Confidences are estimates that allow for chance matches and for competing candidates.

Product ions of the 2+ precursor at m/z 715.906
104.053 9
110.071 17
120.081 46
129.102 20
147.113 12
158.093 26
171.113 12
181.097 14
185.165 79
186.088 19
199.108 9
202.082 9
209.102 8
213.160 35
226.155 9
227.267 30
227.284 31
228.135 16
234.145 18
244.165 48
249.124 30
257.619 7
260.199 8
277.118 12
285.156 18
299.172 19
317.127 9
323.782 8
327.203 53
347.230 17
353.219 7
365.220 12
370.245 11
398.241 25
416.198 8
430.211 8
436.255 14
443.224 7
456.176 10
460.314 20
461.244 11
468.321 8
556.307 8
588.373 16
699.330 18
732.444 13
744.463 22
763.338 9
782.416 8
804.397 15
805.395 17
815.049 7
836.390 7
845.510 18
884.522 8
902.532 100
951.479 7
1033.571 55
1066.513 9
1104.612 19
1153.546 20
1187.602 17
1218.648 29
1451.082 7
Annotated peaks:
  147.113 y1 +K
  234.145 y2 +S
  347.230 y3 +L
  460.314 y4 +L
  588.373 y5 +Q
  744.463 y7 +GV
  845.510 y8 +T
  902.532 y9 +G
  1033.571 y10 +M
  1104.612 y11 +A
  1218.648 y12 +N
  213.160 b2 +VL
  327.203 b3 +N
  398.241 b4 +A
  129.102 y1-18
  884.522 y9-18
  185.165 a2
  370.245 a4
  158.093 internal NA-28
  186.088 internal NA
  228.135 internal LN
  285.156 internal GVQ
  299.172 internal LNA
  317.127 internal NAM
  430.211 internal LNAM
  104.053 imm M
Candidate peptides:
* VLNAMGTGVQLLSK 0.99
Modified residues: none; Elemental formula: C62H111N17O19S; Explained intensity: 56%; Bonds covered: 11 of 13; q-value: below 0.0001; Stretches of unproven order: V1-L2, G8-V9

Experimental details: The digesting enzyme was trypsin. Ions fragmented via HCD.